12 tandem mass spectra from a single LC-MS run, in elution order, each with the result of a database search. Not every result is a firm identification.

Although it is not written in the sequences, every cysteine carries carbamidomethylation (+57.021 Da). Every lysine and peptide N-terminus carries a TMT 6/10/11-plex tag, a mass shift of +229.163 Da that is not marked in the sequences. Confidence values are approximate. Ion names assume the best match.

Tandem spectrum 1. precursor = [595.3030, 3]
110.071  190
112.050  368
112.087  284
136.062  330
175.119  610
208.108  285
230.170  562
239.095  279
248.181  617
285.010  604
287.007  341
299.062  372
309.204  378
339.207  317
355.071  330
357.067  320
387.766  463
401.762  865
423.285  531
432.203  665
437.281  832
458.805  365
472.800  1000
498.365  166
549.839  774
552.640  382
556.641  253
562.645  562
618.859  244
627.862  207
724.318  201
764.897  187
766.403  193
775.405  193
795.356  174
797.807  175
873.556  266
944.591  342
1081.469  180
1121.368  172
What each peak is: 112.087 (imm(R-17)), 175.119 (y1), 230.170 (whole tag), 401.762 (b3^2+), 432.203 (y3), 437.281 (b4^2+), 472.800 (b5^2+), 549.839 (b7^2+), 562.645 (prec-98^3+), 627.862 (b9-98^2+), 873.556 (b4), 944.591 (b5)
ID: KSQAAPGSS(ph)PCR - 0.85 or KSQAAPGS(ph)SPCR - 0.15
Localization is not certain.
Modified residues: phosphorylation on S9; Share of listed intensity explained: 45%

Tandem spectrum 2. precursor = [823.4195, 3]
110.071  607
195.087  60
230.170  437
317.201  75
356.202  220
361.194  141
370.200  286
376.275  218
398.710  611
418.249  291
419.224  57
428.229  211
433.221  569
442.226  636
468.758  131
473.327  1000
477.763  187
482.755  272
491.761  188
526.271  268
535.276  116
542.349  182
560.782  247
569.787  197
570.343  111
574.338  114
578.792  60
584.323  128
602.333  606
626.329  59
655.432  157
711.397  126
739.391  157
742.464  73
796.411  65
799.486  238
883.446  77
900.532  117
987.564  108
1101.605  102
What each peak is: 110.071 (imm(H)), 195.087 (internal HG), 230.170 (whole tag), 317.201 (b1), 361.194 (b5-18^2+), 370.200 (b5^2+), 376.275 (y1), 398.710 (b6^2+), 418.249 (b2), 433.221 (b7-18^2+), 442.226 (b7^2+), 473.327 (y2), 482.755 (b8-18^2+), 491.761 (b8^2+), 526.271 (b9-18^2+), 535.276 (b9^2+), 542.349 (y3-98), 569.787 (b10-18^2+), 574.338 (a4), 578.792 (b10^2+), 584.323 (b4-18), 602.333 (b4), 626.329 (b11-18^2+), 655.432 (y4-98), 711.397 (a5), 739.391 (b5), 742.464 (y5-98), 796.411 (b6), 799.486 (y6-98), 883.446 (b7), 900.532 (y7-98), 987.564 (y8-98), 1101.605 (y9-98)
ID: STPSHGSVSSLNSTGSLS(ph)PK - 0.99
Modified residues: phosphorylation on S18; Share of listed intensity explained: 88%

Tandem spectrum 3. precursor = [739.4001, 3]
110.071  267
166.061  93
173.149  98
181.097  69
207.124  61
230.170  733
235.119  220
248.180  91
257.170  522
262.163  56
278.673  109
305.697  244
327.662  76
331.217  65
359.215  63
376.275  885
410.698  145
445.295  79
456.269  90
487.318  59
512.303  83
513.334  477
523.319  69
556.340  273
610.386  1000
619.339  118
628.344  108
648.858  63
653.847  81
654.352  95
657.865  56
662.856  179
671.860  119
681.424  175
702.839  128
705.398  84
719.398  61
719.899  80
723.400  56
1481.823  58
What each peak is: 110.071 (imm(H)), 207.124 (internal PH-28), 230.170 (whole tag), 235.119 (internal PH), 257.170 (y2^2+), 278.673 (b3-98^2+), 305.697 (y3^2+), 327.662 (b3^2+), 331.217 (b1), 376.275 (y1), 410.698 (b5-18^2+), 487.318 (b2), 513.334 (y2), 556.340 (b3-98), 610.386 (y3), 619.339 (b10-98^2+), 662.856 (b11-98^2+), 681.424 (y4), 702.839 (b11-18^2+), 719.398 (b12-98^2+), 719.899 (b12-98^2+ isotope)
ID: TRS(ph)PSPTLGESLAPHK - 0.98
Modified residues: phosphorylation on S3; Share of listed intensity explained: 80%

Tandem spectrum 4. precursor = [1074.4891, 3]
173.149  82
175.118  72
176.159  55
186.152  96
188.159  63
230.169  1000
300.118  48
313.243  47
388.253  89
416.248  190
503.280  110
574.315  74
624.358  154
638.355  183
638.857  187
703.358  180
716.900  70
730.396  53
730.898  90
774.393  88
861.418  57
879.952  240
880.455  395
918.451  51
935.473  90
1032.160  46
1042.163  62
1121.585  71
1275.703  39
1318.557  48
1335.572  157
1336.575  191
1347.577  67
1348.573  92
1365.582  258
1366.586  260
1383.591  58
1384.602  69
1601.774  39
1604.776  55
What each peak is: 175.118 (y1), 230.169 (whole tag), 300.118 (internal PSD), 388.253 (a1), 416.248 (b1), 503.280 (b2), 574.315 (b3), 638.355 (b8^2+), 638.857 (b8^2+ isotope), 703.358 (b4), 730.396 (b10^2+), 730.898 (b10^2+ isotope), 774.393 (b5), 861.418 (b6), 879.952 (b13^2+), 880.455 (b13^2+ isotope), 918.451 (b7), 1275.703 (b8), 1365.582 (y14-98), 1366.586 (y14-98 isotope)
ID: WSAEASGKPSPSDPGS(ph)GTATMMNSSSR - 0.20 or WSAEASGKPSPSDPGSGTAT(ph)MMNSSSR - 0.15 or WSAEASGKPSPSDPGSGT(ph)ATMMNSSSR - 0.15 or WSAEASGKPSPSDPGSGTATMMNS(ph)SSR - 0.15
Localization is not certain.

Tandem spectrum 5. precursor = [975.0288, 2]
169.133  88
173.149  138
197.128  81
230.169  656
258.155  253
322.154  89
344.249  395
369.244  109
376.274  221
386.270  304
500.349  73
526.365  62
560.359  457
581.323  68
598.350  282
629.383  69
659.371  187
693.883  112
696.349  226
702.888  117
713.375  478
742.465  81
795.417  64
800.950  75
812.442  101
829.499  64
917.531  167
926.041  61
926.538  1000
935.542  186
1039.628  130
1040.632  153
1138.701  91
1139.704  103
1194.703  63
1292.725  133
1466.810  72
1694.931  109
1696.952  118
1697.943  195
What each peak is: 230.169 (whole tag), 376.274 (y1), 386.270 (b1), 560.359 (y3), 581.323 (b3-17), 598.350 (b3), 629.383 (y4-98), 696.349 (b4-17), 713.375 (b4), 742.465 (y5-98), 795.417 (b5-17), 812.442 (b5), 829.499 (y6-98), 926.041 (prec-98^2+), 1039.628 (y8-98), 1040.632 (y8-98 isotope), 1138.701 (y9-98), 1139.704 (y9-98 isotope)
ID: RPDDVPLSLS(ph)PSK - 0.95
Modified residues: phosphorylation on S10; Share of listed intensity explained: 49%

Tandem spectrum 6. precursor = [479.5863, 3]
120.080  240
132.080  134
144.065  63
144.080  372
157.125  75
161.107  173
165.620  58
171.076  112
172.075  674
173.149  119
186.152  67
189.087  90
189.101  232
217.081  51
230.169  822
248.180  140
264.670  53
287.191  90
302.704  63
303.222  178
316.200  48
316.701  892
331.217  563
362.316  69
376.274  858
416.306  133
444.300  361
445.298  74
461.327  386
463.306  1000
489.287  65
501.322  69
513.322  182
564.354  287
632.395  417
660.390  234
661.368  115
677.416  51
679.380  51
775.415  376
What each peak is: 120.080 (imm(F)), 171.076 (internal TS-18), 189.087 (internal TS), 217.081 (internal DT), 230.169 (whole tag), 303.222 (a1), 331.217 (b1), 376.274 (y1), 416.306 (a2), 444.300 (b2), 445.298 (y2-18), 463.306 (y2), 513.322 (b3-98), 564.354 (y3), 660.390 (b4-98), 661.368 (y4-18), 679.380 (y4), 775.415 (b5-98)
ID: TLS(ph)FDTSK - 0.99
Modified residues: phosphorylation on S3; Share of listed intensity explained: 57%

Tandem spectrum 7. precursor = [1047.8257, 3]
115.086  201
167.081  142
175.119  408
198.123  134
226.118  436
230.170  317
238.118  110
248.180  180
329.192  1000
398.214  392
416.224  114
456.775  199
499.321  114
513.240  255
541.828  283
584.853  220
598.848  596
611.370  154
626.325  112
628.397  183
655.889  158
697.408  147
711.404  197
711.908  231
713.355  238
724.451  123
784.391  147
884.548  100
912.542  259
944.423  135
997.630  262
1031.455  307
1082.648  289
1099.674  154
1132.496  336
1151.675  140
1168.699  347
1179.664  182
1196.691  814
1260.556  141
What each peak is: 175.119 (y1), 198.123 (internal PQ-28), 226.118 (internal PQ), 230.170 (whole tag), 329.192 (y3), 398.214 (y4-98), 456.775 (b6^2+), 513.240 (y5-98), 541.828 (b8^2+), 598.848 (b9^2+), 611.370 (b3-17), 626.325 (y6-98), 628.397 (b3), 711.404 (b11^2+), 711.908 (b11^2+ isotope), 713.355 (y7-98), 724.451 (b4-17), 784.391 (y8-98), 884.548 (a6), 912.542 (b6), 944.423 (y9-98), 1031.455 (y10-98), 1082.648 (b8), 1132.496 (y11-98), 1168.699 (a9), 1179.664 (b9-17), 1196.691 (b9), 1260.556 (y12-98)
ID: RLELGNLGNPQM(ox)SQQTSCASLDS(ph)PGR - 0.99
Modified residues: oxidation on M12 and phosphorylation on S23; Share of listed intensity explained: 81%

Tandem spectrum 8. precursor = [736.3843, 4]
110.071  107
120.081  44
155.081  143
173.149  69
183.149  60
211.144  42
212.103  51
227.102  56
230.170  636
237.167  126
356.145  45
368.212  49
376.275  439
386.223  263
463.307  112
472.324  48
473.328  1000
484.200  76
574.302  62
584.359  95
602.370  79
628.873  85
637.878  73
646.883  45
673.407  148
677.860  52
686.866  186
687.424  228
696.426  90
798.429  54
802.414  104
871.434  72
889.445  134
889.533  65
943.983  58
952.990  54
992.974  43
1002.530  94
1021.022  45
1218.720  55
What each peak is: 155.081 (internal GP), 212.103 (internal GPG), 227.102 (internal PE), 230.170 (whole tag), 237.167 (y2^2+), 356.145 (internal PEE), 376.275 (y1), 386.223 (b2-98), 473.328 (y2), 484.200 (b2), 584.359 (y3-18), 602.370 (y3), 637.878 (b8-98^2+), 673.407 (y4), 677.860 (b8-18^2+), 686.866 (b8^2+), 889.533 (internal PYGTLK), 952.990 (b14-98^2+), 992.974 (b14-18^2+)
ID: SS(ph)PYGTLKPEEMSGPGLAEPK - 0.75 or S(ph)SPYGTLKPEEMSGPGLAEPK - 0.15
Localization is not certain.

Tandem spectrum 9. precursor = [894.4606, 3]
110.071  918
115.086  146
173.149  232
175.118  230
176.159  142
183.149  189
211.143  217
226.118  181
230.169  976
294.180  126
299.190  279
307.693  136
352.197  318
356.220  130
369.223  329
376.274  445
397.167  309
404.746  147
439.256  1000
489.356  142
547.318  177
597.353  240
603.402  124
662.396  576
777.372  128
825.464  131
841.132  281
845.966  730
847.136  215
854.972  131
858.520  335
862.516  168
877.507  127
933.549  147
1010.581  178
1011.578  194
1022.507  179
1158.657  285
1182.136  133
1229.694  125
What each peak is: 110.071 (imm(H)), 230.169 (whole tag), 376.274 (y1), 397.167 (b1), 489.356 (y2), 603.402 (y3), 777.372 (b5-18), 825.464 (b6-98), 858.520 (y6), 1022.507 (b7)
ID: S(ph)PTLSQVHS(ph)PLVTSPSANLK - 0.40 or S(ph)PTLSQVHSPLVTS(ph)PSANLK - 0.40 or S(ph)PTLSQVHSPLVT(ph)SPSANLK - 0.10
Localization is not certain.

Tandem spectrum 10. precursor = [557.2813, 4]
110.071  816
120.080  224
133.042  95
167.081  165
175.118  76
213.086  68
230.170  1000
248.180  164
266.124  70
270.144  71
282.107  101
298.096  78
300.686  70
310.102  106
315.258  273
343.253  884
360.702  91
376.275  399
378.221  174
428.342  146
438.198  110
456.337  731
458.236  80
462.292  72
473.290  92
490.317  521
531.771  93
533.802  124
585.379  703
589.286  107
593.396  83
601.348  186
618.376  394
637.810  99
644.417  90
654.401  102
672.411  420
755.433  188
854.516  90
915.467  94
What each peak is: 110.071 (imm(H)), 120.080 (imm(F)), 133.042 (imm(C(cam))), 213.086 (internal PD), 230.170 (whole tag), 266.124 (internal HQ), 298.096 (internal CH), 315.258 (a1), 343.253 (b1), 376.275 (y1), 378.221 (y4^2+), 428.342 (a2), 456.337 (b2), 458.236 (y5^2+), 473.290 (y2-17), 490.317 (y2), 531.771 (y6^2+), 585.379 (b3), 589.286 (y7^2+), 601.348 (y3-17), 618.376 (y3), 637.810 (y8^2+), 644.417 (a4), 654.401 (b4-18), 672.411 (b4), 755.433 (y4), 854.516 (b6-98), 915.467 (y5)
ID: LIESLS(ph)PDFCHQNK - 0.99
Modified residues: phosphorylation on S6; Share of listed intensity explained: 87%

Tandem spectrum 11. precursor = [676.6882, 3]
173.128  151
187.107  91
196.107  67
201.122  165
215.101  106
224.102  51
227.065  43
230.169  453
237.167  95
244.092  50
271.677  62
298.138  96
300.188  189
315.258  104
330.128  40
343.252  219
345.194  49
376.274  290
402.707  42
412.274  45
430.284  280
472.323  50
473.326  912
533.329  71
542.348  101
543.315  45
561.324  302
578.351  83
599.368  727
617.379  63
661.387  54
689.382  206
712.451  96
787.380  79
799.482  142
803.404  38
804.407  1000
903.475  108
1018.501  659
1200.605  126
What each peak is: 173.128 (internal LS-28), 187.107 (internal DV-28), 201.122 (internal LS), 215.101 (internal DV), 230.169 (whole tag), 237.167 (y2^2+), 244.092 (internal QD), 271.677 (y3-98^2+), 300.188 (y4-98^2+), 315.258 (a1), 330.128 (internal DVD), 343.252 (b1), 376.274 (y1), 412.274 (b2-18), 430.284 (b2), 473.326 (y2), 533.329 (a3), 542.348 (y3-98), 543.315 (b3-18), 561.324 (b3), 599.368 (y4-98), 661.387 (a4), 689.382 (b4), 712.451 (y5-98), 787.380 (b5-17), 799.482 (y6-98), 804.407 (b5), 903.475 (b6), 1018.501 (b7), 1200.605 (b9-18)
ID: ISMQDVDLSLGS(ph)PK - 0.99
Modified residues: phosphorylation on S12; Share of listed intensity explained: 92%

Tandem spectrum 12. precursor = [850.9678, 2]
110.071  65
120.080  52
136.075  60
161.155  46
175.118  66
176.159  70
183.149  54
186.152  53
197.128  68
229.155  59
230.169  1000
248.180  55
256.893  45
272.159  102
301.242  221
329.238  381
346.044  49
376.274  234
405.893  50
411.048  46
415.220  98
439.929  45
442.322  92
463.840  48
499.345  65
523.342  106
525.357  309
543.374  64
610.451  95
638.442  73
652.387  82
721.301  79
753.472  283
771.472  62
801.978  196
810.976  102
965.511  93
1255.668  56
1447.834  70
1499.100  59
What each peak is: 120.080 (imm(F)), 230.169 (whole tag), 301.242 (a1), 329.238 (b1), 376.274 (y1), 442.322 (b2), 523.342 (y2), 525.357 (b3-98), 638.442 (b4-98), 652.387 (y3), 753.472 (b5-98), 801.978 (prec-98^2+), 965.511 (y6)
ID: VLT(ph)IDPTEFK - 0.98
Modified residues: phosphorylation on T3; Share of listed intensity explained: 64%

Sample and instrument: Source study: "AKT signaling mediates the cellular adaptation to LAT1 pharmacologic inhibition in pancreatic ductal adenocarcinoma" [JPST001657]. Origin (species): Homo sapiens. Cell lysates digested, labelled with tandem mass tags, phosphopeptides enriched by immobilized metal affinity chromatography (stepwise elution fractions); LC-MS/MS on a Q Exactive with MS2-based TMT quantitation. Digested with trypsin. These spectra were measured on Q Exactive.